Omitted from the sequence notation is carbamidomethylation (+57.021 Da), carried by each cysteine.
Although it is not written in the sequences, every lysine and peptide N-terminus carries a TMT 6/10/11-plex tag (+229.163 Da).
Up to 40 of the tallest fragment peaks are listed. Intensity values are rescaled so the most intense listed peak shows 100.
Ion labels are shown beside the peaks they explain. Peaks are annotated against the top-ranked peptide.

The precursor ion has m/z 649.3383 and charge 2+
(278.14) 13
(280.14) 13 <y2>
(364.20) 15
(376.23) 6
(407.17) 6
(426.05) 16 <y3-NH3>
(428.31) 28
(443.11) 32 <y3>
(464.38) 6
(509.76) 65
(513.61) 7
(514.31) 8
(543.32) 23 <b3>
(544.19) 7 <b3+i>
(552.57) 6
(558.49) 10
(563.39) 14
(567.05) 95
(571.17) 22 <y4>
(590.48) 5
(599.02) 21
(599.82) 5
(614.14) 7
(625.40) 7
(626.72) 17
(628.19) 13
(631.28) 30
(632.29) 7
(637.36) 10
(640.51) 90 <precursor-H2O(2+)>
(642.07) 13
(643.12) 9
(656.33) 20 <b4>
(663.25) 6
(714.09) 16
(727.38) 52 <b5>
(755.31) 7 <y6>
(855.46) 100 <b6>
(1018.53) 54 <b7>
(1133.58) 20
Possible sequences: {"NAQLAQYNF": "99%"}
Mods: only the fixed ones | Elemental formula: C56[13C]4H89N14[15N]O17 | Intensity explained: 49% | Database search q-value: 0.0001 | Termini: one end was not made by the enzyme | Residues the ladder does not order: N1-Q3, N8-F9

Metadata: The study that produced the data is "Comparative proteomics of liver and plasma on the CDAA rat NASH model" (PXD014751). The sample was prepared from Rattus norvegicus. Experimental condition: strain: Han Wistar (RjHan:WI); time: 12 weeks on diet; diet: CDAA and CSAA animals mixed in one TMT plex. Proteolysis: trypsin. Spectra were recorded on Orbitrap Fusion Lumos using CID fragmentation. Fragment masses are of low resolution, good to about 0.5 m/z.